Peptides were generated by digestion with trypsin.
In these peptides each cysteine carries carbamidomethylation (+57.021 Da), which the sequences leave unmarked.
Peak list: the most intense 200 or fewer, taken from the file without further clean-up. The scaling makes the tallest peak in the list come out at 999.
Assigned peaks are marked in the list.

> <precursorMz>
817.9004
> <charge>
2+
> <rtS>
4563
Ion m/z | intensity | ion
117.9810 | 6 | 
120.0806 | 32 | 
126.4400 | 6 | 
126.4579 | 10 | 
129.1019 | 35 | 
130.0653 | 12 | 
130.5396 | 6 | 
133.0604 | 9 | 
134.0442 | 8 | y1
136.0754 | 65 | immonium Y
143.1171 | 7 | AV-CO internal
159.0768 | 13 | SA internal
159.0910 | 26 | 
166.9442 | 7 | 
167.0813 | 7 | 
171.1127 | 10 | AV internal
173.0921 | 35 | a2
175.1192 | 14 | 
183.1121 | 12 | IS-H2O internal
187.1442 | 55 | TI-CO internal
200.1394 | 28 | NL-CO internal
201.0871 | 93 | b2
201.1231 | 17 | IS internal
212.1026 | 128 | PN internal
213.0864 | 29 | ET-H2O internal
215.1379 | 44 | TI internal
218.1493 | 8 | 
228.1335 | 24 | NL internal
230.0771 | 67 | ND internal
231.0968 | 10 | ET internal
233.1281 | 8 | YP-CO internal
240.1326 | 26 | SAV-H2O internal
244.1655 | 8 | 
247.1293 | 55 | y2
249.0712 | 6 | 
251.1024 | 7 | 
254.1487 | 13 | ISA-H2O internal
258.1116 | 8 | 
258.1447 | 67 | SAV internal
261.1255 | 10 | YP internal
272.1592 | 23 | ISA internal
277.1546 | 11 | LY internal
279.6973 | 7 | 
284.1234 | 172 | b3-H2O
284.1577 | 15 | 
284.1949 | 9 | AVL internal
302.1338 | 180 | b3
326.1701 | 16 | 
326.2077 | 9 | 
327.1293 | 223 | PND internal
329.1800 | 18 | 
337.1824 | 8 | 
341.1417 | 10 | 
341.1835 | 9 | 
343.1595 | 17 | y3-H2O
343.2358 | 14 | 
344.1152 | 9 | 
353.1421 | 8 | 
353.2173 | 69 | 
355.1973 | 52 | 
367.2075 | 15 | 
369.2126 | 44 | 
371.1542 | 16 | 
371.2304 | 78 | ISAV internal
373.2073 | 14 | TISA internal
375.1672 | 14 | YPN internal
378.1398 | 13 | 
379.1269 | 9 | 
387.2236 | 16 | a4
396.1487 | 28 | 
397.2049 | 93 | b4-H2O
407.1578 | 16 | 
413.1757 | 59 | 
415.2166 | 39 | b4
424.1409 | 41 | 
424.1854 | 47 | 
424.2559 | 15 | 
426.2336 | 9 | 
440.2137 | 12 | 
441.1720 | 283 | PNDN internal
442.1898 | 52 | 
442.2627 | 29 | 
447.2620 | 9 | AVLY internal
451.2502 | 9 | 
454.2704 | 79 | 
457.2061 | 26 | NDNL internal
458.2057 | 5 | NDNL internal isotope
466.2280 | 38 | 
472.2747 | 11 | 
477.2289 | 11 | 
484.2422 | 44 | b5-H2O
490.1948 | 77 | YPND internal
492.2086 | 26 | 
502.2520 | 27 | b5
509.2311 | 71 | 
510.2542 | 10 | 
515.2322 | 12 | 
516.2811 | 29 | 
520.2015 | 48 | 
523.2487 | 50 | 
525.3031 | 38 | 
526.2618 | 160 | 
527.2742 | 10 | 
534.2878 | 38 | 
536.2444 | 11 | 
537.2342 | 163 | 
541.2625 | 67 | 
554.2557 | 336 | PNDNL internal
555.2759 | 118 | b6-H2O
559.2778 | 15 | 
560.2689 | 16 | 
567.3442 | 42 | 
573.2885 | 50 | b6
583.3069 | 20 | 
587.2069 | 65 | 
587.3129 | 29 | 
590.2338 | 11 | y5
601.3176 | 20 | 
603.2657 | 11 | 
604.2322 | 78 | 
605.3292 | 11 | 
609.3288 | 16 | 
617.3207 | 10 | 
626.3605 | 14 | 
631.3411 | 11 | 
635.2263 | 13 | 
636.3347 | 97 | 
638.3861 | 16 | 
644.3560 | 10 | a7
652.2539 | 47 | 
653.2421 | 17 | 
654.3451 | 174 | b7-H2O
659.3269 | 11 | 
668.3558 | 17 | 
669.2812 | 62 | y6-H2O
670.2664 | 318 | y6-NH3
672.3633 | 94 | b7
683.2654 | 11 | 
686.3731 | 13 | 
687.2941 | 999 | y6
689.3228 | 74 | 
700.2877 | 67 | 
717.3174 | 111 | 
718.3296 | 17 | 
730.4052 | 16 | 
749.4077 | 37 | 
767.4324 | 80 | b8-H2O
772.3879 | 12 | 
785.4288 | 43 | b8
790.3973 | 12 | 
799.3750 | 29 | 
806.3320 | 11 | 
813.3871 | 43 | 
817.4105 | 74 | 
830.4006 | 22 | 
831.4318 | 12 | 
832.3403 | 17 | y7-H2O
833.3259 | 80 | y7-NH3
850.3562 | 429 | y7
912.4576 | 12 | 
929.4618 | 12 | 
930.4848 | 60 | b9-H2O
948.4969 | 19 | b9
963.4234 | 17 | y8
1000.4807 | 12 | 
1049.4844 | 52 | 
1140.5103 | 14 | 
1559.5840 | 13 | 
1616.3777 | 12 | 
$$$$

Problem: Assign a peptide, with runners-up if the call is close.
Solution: AETISAVLYPNDNLD 99%

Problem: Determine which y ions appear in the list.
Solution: y1, y2, y5, y6, y7 and y8.